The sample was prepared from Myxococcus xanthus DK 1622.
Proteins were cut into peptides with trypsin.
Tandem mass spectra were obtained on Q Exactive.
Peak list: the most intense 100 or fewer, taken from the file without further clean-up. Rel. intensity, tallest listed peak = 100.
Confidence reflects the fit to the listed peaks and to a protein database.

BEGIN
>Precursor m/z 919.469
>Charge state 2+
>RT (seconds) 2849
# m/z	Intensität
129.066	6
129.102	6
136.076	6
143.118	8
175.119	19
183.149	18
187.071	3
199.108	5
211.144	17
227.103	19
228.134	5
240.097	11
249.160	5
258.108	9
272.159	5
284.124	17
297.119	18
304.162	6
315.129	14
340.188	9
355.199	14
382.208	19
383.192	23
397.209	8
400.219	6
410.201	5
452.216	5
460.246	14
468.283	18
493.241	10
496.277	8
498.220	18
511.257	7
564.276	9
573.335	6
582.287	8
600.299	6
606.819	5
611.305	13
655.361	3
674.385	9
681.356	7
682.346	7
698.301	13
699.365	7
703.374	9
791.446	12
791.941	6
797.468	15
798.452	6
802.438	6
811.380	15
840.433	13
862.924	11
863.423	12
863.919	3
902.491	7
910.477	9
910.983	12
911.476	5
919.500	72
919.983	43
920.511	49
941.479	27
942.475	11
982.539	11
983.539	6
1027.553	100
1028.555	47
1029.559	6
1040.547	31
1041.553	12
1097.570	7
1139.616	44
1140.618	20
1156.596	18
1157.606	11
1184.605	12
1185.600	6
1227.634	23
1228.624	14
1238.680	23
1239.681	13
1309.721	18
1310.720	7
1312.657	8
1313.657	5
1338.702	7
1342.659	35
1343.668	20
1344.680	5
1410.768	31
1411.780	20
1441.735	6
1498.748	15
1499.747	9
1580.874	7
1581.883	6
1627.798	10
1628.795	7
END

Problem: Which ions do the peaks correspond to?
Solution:
  175.119 y1
  304.162 y2
  460.246 y4
  573.335 y5
  674.385 y6
  802.438 y7
  1027.553 y9
  1156.596 y10
  1227.634 y11
  1342.659 y12
  1441.735 y13
  1498.748 y14
  1627.798 y15
  862.924 y16++
  211.144 b2
  340.188 b3
  397.209 b4
  496.277 b5
  611.305 b6
  682.346 b7
  811.380 b8
  183.149 a2
  468.283 a5
  272.159 internal TIG
  284.124 internal PEG
  383.192 internal PEGV
  400.219 internal QTIG
  498.220 internal PEGVD
  863.423 y16++ isotope
  863.919 y16++ 2nd isotope
  1028.555 y9 isotope
  1029.559 y9 2nd isotope
  1157.606 y10 isotope
  1343.668 y12 isotope
  1344.680 y12 2nd isotope
  1499.747 y14 isotope
  1628.795 y15 isotope

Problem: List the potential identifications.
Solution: {"LPEGVDAEPQQTIGVER": "99%"}

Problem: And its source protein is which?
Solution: ATP-dependent Clp protease, ATP-binding subunit ClpA (clpA, Q1CZL2), residues 73 to 89.

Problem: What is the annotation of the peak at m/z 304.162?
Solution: m/z 304.162 corresponds to y2, i.e. the last 2 residues (ER), charge 1+.

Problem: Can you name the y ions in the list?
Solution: y1, y2, y4, y5, y6, y7, y9, y10, y11, y12, y13, y14, y15 and y16.